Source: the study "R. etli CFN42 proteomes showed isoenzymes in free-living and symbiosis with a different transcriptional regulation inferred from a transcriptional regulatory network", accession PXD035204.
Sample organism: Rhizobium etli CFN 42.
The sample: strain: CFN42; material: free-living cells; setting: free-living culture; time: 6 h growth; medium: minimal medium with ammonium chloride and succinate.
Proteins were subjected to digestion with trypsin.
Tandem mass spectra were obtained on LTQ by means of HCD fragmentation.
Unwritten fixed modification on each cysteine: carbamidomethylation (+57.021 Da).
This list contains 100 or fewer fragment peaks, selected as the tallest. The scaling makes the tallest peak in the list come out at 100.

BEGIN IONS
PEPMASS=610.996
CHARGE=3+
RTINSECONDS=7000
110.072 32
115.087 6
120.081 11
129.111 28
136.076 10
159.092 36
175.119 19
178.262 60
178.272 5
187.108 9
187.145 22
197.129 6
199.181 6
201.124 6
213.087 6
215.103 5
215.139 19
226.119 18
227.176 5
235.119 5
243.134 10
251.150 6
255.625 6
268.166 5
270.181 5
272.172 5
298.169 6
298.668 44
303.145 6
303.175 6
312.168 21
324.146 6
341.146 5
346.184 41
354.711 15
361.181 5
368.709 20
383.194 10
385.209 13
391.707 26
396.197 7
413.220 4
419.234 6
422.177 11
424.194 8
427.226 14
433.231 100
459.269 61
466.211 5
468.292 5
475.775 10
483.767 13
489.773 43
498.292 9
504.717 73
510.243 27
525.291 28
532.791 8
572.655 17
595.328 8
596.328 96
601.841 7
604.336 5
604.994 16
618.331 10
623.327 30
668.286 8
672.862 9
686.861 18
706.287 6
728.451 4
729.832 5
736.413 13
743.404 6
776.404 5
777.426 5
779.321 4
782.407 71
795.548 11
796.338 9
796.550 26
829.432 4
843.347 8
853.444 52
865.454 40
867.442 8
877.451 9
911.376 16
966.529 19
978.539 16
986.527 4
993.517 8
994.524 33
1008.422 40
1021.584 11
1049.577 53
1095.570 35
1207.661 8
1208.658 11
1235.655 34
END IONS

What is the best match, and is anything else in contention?
DRTHLIELAWHLGNR
Certainty: 0.99

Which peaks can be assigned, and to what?
b7^2 433.231
y5 596.328
y6 782.407
y4 459.269
b9 1049.577
y7 853.444
y5^2 298.668
b8^2 489.773
y3 346.184
b7 865.454
imm(W) 159.092
y9 1095.570
b10 1235.655
imm(H) 110.072
b5 623.327
b9^2 525.291
b4 510.243
y6^2 391.707
b5^2 312.168
b6^2 368.709
y1 175.119
y8 966.529
int. IE-28 215.139
b11^2 686.861
y14^3 572.655
b8 978.539
parent-18^3 604.994
y7^2 427.226
y8^2 483.767
b6 736.413
a9 1021.584
y10 1208.658
b10^2 618.331
int. IE 243.134
y6-17^2 383.194
a10 1207.661
a5 595.328
int. HL 251.150
b12^2 743.404
int. LI-28 199.181
int. WH 324.146
b4^2 255.625
int. LI 227.176